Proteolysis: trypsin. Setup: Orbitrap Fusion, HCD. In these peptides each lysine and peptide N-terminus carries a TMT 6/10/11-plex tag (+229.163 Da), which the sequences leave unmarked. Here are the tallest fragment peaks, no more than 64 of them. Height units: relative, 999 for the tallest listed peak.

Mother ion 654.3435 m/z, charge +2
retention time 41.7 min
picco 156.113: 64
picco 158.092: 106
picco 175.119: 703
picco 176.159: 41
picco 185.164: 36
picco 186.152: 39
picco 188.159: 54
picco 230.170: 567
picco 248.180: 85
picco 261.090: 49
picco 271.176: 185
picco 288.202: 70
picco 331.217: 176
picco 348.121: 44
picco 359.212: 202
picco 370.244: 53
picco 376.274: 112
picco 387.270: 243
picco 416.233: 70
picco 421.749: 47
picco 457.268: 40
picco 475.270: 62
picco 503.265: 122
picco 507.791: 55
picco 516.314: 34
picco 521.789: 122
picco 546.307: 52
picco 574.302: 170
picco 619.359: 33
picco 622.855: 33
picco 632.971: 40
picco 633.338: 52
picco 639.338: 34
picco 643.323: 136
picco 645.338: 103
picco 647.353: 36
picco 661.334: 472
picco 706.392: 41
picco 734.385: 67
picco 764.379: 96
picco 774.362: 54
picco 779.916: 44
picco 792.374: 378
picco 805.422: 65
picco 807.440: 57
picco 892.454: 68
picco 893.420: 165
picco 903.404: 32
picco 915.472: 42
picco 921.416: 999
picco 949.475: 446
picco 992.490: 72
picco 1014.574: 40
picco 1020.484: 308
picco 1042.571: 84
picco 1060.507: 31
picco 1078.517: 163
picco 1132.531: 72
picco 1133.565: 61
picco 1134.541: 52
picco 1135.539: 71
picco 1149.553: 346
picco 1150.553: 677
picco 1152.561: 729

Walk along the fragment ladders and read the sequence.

The uncharged mass of the precursor at m/z 654.3435 (2+) is 1306.672 Da.

y ladder, starting at 19.018 for water plus a proton, read from the C-terminus:
y1 175.119: +156.101 = R
y2 288.202: +113.083 = L/I
y3 387.270: +99.068 = V
y4 516.314: +129.044 = E
y5 647.353: +131.039 = M
y6 734.385: +87.032 = S
y7 805.422: +71.037 = A
y8 892.454: +87.032 = S
y9 949.475: +57.021 = G
Step from the last y ion to MH+: 358.20 = E with the terminal +229.16

Reading from the N-terminal end, the b series starts at a proton (1.007):
b1 359.212: +358.205 = E with the terminal +229.16
b2 416.233: +57.021 = G
b3 503.265: +87.032 = S
b4 574.302: +71.037 = A
b5 661.334: +87.032 = S
b6 792.374: +131.040 = M
b7 921.416: +129.042 = E
b8 1020.484: +99.068 = V
b9 1133.565: +113.081 = L/I
Delta (MH+ - H2O - last b): 156.10 = R

It matches EGSASMEVLR, which is 1306.675 Da by calculation. The mass differences alone cannot distinguish L from I.

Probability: 0.99
Annotated peaks: 175.119 [y1 +R]; 288.202 [y2 +L]; 387.270 [y3 +V]; 516.314 [y4 +E]; 647.353 [y5 +M]; 734.385 [y6 +S]; 805.422 [y7 +A]; 892.454 [y8 +S]; 949.475 [y9 +G]; 359.212 [b1 +E]; 416.233 [b2 +G]; 503.265 [b3 +S]; 574.302 [b4 +A]; 661.334 [b5 +S]; 792.374 [b6 +M]; 921.416 [b7 +E]; 1020.484 [b8 +V]; 1133.565 [b9 +L]; 158.092 [y1-NH3]; 271.176 [y2-NH3]; 370.244 [y3-NH3]; 643.323 [b5-H2O]; 774.362 [b6-H2O]; 903.404 [b7-H2O]; 331.217 [a1]; 475.270 [a3]; 546.307 [a4]; 633.338 [a5]; 764.379 [a6]; 893.420 [a7]; 992.490 [a8]; 645.338 [parent-H2O 2+]; 261.090 [int(ME)]; 348.121 [int(SME)]; 230.170 [cleaved tag]